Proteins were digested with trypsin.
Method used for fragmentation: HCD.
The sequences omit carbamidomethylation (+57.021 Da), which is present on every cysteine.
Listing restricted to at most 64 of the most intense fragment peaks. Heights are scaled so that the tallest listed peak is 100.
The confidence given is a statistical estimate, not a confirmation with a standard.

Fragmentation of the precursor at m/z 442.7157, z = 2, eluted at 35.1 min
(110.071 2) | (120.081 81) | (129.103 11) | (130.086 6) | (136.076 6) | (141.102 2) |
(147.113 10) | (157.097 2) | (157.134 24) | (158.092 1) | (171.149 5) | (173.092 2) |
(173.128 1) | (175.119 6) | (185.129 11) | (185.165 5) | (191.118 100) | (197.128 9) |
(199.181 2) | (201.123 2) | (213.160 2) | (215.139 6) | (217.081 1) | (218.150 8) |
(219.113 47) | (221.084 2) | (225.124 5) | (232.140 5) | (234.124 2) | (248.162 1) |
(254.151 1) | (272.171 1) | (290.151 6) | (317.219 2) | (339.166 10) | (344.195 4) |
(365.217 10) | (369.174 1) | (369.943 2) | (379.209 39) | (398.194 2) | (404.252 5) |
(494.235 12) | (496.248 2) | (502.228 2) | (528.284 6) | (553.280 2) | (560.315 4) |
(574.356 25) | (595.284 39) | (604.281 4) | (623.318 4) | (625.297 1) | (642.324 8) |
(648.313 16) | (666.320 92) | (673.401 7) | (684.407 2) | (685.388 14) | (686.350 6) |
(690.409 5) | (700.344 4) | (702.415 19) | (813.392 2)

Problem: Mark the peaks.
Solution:
y1 175.12
y2 232.14
y3 379.21
y4 494.24
y5 595.28
y6 666.32
b2 219.11
b3 290.15
y1-NH3 158.09
y6-H2O 648.31
a2 191.12
int(AT) 173.09
int(TN[Deamidated]) 217.08
imm F 120.08

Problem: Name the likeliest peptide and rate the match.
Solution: FAATN[Deamidated]FGR
Reliability: firm, 99%

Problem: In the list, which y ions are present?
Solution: y1, y2, y3, y4, y5 and y6.

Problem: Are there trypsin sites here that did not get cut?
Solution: Count: 0.

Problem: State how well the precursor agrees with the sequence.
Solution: From the calculated m/z, 442.7167, an error of -2.2 ppm follows.